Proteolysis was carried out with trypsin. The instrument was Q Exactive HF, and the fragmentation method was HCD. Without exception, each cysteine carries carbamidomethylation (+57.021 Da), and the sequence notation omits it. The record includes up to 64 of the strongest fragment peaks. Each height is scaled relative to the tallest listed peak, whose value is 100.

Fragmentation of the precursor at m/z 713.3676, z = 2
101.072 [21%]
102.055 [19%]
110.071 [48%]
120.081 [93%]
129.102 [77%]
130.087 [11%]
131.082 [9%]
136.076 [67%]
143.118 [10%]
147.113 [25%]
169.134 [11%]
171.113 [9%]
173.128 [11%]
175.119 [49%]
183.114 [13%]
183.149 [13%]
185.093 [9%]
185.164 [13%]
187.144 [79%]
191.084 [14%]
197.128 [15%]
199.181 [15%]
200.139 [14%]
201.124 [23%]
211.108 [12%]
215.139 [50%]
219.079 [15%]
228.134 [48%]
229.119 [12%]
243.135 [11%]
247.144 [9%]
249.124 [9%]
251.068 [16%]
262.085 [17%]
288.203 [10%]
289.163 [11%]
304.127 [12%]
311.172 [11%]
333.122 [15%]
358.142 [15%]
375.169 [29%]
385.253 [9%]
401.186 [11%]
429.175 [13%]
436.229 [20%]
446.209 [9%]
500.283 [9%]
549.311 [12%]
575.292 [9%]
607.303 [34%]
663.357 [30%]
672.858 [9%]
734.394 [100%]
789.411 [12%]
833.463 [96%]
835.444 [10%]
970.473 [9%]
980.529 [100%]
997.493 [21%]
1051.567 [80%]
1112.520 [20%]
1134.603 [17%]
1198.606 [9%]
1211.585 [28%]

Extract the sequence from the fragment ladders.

The precursor appears at m/z 713.3676 with charge 2+; its neutral mass is 1424.721 Da.

y ions: C-terminus first, starting mass water plus a proton (19.018):
y1 175.119: +156.101 = R
y2 289.163: +114.044 = N
y3 436.229: +147.066 = F
y4 549.311: +113.082 = L/I
y5 663.357: +114.046 = N
y6 734.394: +71.037 = A
y7 833.463: +99.069 = V
y8 980.529: +147.066 = F
y9 1051.567: +71.038 = A
y10 1198.606: +147.039 = M(+15.99)
Subtract the last y ion from the whole peptide (MH+): 227.12 = a mass that would fit A + R, or L/I + N, or Q + V

b series read N-terminus first; origin at a proton (1.007):
b2 228.134: +227.127 = a mass that would fit A + R, or L/I + N, or Q + V
b3 375.169: +147.035 = M(+15.99)
b4 446.209: +71.040 = A

Together the steps give {227.127}M(+15.99)AFVANLFNR, with each open stretch written as its mass. Leu and Ile weigh the same, so both are written L.

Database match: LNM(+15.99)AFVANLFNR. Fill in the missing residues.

227.127 = LN (calculated 227.127)
Its calculated mass is 1424.723 Da, and the precursor gives 1424.721.

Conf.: 99%
Fragment assignments: 120.081 (imm. F); 143.118 (VA-CO internal); 171.113 (VA internal); 175.119 (y1); 191.084 (M(+15.99)A-CO internal); 200.139 (a2); 211.108 (b2-NH3); 219.079 (M(+15.99)A internal); 228.134 (b2); 247.144 (FV internal); 262.085 (NM(+15.99) internal); 289.163 (y2); 311.172 (b3-CH4SO); 333.122 (NM(+15.99)A internal); 358.142 (b3-NH3); 375.169 (b3); 436.229 (y3); 446.209 (b4); 549.311 (y4); 663.357 (y5); 734.394 (y6); 833.463 (y7); 980.529 (y8); 1051.567 (y9); 1134.603 (y10-CH4SO); 1198.606 (y10)